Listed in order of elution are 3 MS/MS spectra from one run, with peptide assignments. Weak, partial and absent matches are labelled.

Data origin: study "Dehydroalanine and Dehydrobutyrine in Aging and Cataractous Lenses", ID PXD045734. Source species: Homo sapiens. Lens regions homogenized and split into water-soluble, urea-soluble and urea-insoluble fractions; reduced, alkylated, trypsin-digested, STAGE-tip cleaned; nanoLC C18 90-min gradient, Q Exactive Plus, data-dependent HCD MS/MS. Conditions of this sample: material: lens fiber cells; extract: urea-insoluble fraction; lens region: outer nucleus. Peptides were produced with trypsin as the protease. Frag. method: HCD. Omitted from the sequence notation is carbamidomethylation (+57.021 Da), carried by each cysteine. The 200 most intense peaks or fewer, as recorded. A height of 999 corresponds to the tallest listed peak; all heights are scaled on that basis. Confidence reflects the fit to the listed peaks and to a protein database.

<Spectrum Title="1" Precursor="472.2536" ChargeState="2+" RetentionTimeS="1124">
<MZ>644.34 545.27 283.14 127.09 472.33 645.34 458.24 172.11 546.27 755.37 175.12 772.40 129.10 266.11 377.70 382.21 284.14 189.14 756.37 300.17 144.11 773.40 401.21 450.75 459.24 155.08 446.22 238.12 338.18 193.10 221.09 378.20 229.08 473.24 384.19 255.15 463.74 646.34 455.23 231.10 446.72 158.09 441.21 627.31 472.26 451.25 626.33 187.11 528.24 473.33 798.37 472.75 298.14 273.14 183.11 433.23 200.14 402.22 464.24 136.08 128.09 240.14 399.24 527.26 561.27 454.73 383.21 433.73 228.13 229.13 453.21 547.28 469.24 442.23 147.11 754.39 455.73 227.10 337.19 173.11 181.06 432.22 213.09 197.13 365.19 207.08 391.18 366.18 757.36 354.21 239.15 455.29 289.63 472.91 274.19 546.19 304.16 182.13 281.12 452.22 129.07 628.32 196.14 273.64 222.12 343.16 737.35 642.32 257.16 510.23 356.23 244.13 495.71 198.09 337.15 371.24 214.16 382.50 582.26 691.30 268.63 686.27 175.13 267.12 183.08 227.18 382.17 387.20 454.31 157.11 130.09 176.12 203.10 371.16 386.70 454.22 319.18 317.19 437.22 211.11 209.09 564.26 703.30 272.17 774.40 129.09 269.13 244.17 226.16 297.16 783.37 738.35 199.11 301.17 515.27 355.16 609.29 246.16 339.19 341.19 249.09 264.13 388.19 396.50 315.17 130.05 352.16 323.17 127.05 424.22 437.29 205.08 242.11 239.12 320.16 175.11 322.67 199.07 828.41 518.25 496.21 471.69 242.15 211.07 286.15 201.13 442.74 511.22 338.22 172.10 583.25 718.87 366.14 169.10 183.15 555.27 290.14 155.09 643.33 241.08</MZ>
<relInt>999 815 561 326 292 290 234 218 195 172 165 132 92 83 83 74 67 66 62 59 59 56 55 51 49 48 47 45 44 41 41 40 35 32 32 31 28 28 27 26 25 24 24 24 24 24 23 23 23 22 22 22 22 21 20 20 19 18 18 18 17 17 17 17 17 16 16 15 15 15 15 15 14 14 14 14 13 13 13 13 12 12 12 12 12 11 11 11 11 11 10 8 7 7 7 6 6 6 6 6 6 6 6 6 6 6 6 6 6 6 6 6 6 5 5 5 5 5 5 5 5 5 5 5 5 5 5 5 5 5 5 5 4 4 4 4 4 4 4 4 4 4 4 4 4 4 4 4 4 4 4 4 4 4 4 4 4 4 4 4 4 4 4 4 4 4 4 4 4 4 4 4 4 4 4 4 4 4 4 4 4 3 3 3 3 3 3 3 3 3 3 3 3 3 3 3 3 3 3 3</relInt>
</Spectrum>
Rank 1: [Carbamyl]-KQVSGPER
Probability: 0.70
Alternatives: K[Carbamyl]QVSGPER [0.15]
The site of the modification is ambiguous.
Taxon: Homo sapiens
Peak assignments for the leading candidate: y1 175.12 | y2 304.16 | y3 401.21 | y4 458.24 | y5 545.27 | y5(2+) 273.14 | y6 644.34 | y6(2+) 322.67 | y7 772.40 | y7(2+) 386.70 | b1 172.11 | b2 300.17 | b3 399.24 | y1-18 157.11 | y1-17 158.09 | y3-17 384.19 | y4-17 441.21 | y5-18 527.26 | y5-17 528.24 | y5-18(2+) 264.13 | y6-18 626.33 | y6-17 627.31 | y7-18 754.39 | y7-17 755.37 | y7-18(2+) 377.70 | b2-17 283.14 | b3-17 382.21 | b4-17 469.24 | a1 144.11 | a2 272.17 | a3 371.24 | precursor-17(2+) 463.74 | internal GP-28 127.09 | internal GP 155.08 | internal VS-18 169.10 | internal VS 187.11 | internal PE-28 199.11 | internal QV-28 200.14 | internal PE-18 209.09 | internal PE 227.10 | internal QV 228.13 | internal SGP 242.11 | internal VSG 244.13 | internal QVS-18 297.16 | internal QVS 315.17 | internal VSGP 341.19 | internal SGPE 371.16 | internal GP-28+i 128.09 | internal GP-28+2i 129.09 | b1+i 173.11 | y1+i 176.12 | y5(2+)+i 273.64 | b2-17+i 284.14 | b2+i 301.17 | y7-18(2+)+i 378.20 | b3-17+i 383.21 | y3+i 402.22 | y4+i 459.24 | precursor-17(2+)+i 464.24 | y5+i 546.27 | y5+2i 547.28 | y6-17+i 628.32 | y6+i 645.34 | y6+2i 646.34 | y7-17+i 756.37 | y7+i 773.40 | y7+2i 774.40

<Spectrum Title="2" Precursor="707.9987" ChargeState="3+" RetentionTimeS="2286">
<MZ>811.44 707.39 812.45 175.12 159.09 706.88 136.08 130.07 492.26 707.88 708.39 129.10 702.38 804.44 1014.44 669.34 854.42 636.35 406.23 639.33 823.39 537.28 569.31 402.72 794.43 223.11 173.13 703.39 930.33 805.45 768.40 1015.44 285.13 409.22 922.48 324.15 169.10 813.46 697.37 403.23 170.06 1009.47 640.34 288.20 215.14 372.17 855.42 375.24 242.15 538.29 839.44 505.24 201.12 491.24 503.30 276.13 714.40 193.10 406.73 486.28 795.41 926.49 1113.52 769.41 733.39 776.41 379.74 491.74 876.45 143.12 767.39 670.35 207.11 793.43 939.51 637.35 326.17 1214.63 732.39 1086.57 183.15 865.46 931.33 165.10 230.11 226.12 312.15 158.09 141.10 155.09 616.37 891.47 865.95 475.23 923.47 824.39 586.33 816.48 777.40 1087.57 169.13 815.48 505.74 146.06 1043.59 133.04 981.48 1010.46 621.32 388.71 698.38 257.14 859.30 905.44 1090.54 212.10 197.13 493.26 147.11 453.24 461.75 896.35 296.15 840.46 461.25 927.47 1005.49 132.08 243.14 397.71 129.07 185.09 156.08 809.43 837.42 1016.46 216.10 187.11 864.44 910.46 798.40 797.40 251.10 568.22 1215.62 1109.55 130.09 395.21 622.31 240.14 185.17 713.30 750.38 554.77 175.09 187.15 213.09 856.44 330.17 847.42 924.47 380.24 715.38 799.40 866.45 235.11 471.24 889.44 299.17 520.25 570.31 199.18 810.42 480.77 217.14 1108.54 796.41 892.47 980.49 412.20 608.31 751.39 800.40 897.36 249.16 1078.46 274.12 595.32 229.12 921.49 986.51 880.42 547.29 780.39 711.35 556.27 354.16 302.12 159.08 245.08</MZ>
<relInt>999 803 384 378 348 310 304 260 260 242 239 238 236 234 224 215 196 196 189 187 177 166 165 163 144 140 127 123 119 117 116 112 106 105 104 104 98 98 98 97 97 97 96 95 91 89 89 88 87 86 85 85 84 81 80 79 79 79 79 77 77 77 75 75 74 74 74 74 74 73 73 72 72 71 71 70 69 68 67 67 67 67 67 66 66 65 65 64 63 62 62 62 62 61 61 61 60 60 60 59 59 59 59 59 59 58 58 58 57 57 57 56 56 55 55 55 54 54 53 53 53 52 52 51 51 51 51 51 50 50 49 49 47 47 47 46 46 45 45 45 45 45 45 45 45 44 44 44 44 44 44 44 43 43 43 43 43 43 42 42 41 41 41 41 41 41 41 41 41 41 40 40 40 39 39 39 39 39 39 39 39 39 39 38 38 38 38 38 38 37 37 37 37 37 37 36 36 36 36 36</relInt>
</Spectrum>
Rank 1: SFHVHSGAWVCSQFPGYR
Probability: 0.99
Alternatives: nothing close
Elemental formula: C97H132N28O25S | Mass error: +4.9 ppm | Taxon: Homo sapiens
Peak assignments: y1 175.12 | y3 395.21 | y4 492.26 | y5 639.33 | y6 767.39 | y7 854.42 | y8 1014.44 | y9 1113.52 | b2 235.11 | b3 372.17 | b4 471.24 | b5 608.31 | b8 823.39 | b8(2+) 412.20 | b9 1009.47 | b9(2+) 505.24 | b10 1108.54 | b10(2+) 554.77 | y1-17 158.09 | y4-17 475.23 | y5-17 622.31 | b3-18 354.16 | b10-18 1090.54 | a2 207.11 | a9 981.48 | internal SGA 216.10 | C(cam) immonium 133.04 | Y immonium 136.08 | W immonium 159.09 | y4+i 493.26 | b9(2+)+i 505.74 | b8+i 824.39 | y7+i 855.42 | y8+i 1015.44 | b10+i 1109.55

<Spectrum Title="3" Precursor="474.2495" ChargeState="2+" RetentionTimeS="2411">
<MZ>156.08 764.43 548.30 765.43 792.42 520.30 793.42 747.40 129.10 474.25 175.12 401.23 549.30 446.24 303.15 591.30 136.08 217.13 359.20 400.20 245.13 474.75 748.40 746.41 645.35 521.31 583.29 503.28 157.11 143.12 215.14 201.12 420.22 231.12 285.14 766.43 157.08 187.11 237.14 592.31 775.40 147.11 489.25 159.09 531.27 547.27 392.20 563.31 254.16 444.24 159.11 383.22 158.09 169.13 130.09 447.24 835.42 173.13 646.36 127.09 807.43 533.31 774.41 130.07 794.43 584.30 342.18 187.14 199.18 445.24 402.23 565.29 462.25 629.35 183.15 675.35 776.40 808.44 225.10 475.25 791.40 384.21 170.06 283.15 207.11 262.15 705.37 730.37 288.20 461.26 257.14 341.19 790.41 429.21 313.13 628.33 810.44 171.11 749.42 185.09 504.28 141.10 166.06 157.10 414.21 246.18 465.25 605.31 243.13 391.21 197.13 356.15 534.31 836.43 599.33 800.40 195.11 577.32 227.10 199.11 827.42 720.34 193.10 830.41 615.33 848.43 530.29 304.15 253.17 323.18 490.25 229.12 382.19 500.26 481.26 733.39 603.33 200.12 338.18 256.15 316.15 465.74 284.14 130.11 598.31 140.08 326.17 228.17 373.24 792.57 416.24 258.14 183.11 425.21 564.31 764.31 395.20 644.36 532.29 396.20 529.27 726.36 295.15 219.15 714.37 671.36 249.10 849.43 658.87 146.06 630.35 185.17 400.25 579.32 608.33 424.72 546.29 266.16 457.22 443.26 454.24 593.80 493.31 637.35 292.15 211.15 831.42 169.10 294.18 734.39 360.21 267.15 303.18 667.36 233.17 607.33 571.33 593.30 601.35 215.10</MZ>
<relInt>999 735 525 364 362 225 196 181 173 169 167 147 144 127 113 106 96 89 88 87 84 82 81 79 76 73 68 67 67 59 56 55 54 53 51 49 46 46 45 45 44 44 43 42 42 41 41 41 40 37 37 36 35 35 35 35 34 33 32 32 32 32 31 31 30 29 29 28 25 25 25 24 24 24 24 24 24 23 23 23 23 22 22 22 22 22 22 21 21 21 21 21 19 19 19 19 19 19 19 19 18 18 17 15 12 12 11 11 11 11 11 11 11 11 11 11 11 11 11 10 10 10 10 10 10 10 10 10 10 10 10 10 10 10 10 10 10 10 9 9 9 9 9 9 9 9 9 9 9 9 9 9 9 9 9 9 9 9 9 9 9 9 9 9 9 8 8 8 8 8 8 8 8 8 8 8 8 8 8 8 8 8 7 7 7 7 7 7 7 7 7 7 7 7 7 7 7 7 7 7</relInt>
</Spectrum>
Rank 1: RPFFPFH
Probability: 0.99
Alternatives: nothing close
Elemental formula: C49H62N12O8 | Mass error: +3.3 ppm | Taxon: Homo sapiens
Peak assignments: y1 156.08 | y2 303.15 | y3 400.20 | y4 547.27 | y6 791.40 | b2 254.16 | b3 401.23 | b4 548.30 | b5 645.35 | b5(2+) 323.18 | b6 792.42 | y2-18 285.14 | y3-18 382.19 | b2-17 237.14 | b3-18 383.22 | b3-17 384.21 | b4-18 530.29 | b4-17 531.27 | b5-17 628.33 | b6-18 774.41 | b6-17 775.40 | a3 373.24 | a4 520.30 | a6 764.43 | precursor-18(2+) 465.25 | precursor-17(2+) 465.74 | precursor(2+) 474.25 | internal PFF 392.20 | internal PFFP 489.25 | y1+i 157.08 | y2+i 304.15 | b3+i 402.23 | precursor(2+)+i 474.75 | precursor(2+)+2i 475.25 | internal PFFP+i 490.25 | a4+i 521.31 | b4+i 549.30 | b5+i 646.36 | a6+i 765.43 | a6+2i 766.43 | b6-17+i 776.40 | b6+i 793.42 | b6+2i 794.43